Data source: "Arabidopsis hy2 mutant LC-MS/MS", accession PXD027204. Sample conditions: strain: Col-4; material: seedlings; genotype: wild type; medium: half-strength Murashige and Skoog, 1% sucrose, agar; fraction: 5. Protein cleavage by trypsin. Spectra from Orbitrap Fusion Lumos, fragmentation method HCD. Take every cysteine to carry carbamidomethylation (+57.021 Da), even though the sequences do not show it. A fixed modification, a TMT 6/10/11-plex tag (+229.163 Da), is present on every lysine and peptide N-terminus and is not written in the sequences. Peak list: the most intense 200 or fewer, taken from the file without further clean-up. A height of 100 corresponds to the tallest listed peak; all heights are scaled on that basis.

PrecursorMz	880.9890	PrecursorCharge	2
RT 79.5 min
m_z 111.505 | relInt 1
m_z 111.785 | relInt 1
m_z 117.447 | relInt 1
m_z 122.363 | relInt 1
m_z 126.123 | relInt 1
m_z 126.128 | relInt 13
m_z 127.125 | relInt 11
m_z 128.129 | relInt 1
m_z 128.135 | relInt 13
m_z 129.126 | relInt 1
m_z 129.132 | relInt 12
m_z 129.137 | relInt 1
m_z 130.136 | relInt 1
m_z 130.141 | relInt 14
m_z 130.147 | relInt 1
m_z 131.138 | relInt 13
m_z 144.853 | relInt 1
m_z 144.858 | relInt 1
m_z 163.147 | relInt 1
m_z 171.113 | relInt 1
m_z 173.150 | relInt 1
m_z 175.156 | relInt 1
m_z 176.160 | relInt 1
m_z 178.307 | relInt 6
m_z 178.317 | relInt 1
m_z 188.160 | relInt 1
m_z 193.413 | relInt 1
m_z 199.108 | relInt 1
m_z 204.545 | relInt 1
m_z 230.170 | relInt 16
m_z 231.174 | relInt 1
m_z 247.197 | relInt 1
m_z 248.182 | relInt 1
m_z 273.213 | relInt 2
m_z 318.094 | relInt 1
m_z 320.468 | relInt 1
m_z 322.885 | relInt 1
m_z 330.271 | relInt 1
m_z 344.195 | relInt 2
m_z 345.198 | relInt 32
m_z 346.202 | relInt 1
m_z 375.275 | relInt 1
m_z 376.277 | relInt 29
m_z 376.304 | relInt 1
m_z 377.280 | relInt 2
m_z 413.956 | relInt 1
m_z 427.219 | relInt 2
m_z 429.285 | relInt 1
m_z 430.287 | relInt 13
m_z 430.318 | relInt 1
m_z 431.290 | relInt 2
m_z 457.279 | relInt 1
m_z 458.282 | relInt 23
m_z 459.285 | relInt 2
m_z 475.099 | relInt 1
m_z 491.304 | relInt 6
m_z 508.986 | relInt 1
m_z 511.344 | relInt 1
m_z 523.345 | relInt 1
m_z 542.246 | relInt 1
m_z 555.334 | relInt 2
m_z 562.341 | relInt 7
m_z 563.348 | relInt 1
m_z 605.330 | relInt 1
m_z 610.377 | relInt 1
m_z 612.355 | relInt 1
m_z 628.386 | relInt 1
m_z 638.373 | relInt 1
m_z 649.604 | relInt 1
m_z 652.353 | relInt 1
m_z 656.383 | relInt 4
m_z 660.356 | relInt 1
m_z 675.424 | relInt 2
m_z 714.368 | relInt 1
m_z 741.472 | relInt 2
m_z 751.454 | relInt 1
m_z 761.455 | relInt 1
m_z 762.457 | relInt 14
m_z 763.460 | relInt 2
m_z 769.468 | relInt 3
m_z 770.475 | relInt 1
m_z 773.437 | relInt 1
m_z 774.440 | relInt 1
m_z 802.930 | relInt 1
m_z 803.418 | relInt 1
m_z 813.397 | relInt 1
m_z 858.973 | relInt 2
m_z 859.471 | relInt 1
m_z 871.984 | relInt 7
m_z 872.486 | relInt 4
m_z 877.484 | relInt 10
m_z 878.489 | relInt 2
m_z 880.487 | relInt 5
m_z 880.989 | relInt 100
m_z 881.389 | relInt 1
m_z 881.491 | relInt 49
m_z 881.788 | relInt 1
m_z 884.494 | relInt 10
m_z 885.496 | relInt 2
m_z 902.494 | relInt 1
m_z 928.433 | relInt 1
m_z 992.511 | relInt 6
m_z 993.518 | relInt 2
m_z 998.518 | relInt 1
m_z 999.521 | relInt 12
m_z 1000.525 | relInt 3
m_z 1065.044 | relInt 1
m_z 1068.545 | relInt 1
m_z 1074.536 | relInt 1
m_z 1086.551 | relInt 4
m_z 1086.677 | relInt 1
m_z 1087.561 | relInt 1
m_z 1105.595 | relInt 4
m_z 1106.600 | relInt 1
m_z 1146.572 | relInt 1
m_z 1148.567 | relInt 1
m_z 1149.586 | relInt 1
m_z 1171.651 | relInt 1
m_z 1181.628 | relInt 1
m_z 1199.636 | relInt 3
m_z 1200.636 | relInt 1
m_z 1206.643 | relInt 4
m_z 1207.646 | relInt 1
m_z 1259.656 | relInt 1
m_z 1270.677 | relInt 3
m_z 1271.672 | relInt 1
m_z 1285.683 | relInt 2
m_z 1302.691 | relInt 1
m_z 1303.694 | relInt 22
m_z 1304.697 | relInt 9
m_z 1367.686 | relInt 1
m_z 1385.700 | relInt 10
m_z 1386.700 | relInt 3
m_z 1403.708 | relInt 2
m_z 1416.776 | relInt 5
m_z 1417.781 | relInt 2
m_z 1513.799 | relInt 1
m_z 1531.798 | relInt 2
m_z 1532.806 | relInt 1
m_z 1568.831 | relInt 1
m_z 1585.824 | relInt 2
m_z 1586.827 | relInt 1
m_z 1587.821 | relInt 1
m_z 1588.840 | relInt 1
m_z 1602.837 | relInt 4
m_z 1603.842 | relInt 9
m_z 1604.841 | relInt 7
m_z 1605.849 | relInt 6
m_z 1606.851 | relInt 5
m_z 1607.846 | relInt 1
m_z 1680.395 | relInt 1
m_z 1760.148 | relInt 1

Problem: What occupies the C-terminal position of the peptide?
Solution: That is lysine (K).

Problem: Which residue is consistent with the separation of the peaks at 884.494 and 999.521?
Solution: The peaks are 115.027 apart, matching aspartate (D) with residue mass 115.027.

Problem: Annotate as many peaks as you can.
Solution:
m/z 376.277: y1
m/z 491.304: y2
m/z 562.341: y3
m/z 675.424: y4
m/z 762.457: y5
m/z 877.484: y6
m/z 992.511: y7
m/z 1105.595: y8
m/z 1206.643: y9
m/z 1303.694: y10
m/z 652.353: y10²⁺
m/z 1416.776: y11
m/z 345.198: b1
m/z 458.282: b2
m/z 555.334: b3
m/z 656.383: b4
m/z 769.468: b5
m/z 884.494: b6
m/z 999.521: b7
m/z 1086.551: b8
m/z 1199.636: b9
m/z 1270.677: b10
m/z 1385.700: b11
m/z 1285.683: y10-H2O
m/z 638.373: b4-H2O
m/z 751.454: b5-H2O
m/z 1068.545: b8-H2O
m/z 1181.628: b9-H2O
m/z 1367.686: b11-H2O
m/z 430.287: a2
m/z 628.386: a4
m/z 741.472: a5
m/z 871.984: precursor-H2O²⁺
m/z 880.989: precursor²⁺
m/z 171.113: int PT-CO
m/z 199.108: int PT
m/z 318.094: int DDS
m/z 427.219: int PTLD
m/z 542.246: int PTLDD
m/z 230.170: tag ion
m/z 126.123: reporter ion
m/z 126.128: reporter ion
m/z 127.125: reporter ion
m/z 128.129: reporter ion
m/z 128.135: reporter ion
m/z 129.126: reporter ion
m/z 129.132: reporter ion
m/z 129.137: reporter ion
m/z 130.136: reporter ion
m/z 130.141: reporter ion
m/z 130.147: reporter ion
m/z 131.138: reporter ion
m/z 231.174: tag ion iso1
m/z 346.202: b1 iso1
m/z 377.280: y1 iso1
m/z 431.290: a2 iso1
m/z 459.285: b2 iso1
m/z 563.348: y3 iso1
m/z 763.460: y5 iso1
m/z 770.475: b5 iso1
m/z 872.486: precursor-H2O²⁺ iso1
m/z 878.489: y6 iso1
m/z 881.491: precursor²⁺ iso1
m/z 885.496: b6 iso1
m/z 993.518: y7 iso1
m/z 1000.525: b7 iso1
m/z 1087.561: b8 iso1
m/z 1106.600: y8 iso1
m/z 1200.636: b9 iso1
m/z 1207.646: y9 iso1
m/z 1271.672: b10 iso1
m/z 1304.697: y10 iso1
m/z 1386.700: b11 iso1
m/z 1417.781: y11 iso1

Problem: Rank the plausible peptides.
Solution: DLPTLDDSLADK - firm, 99%

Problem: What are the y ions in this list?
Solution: y1, y2, y3, y4, y5, y6, y7, y8, y9, y10 and y11.

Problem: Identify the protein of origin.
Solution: Trigger factor-like protein TIG, Chloroplastic (TIG, Q8S9L5), residues 361 to 372 (shared; other genes: 1).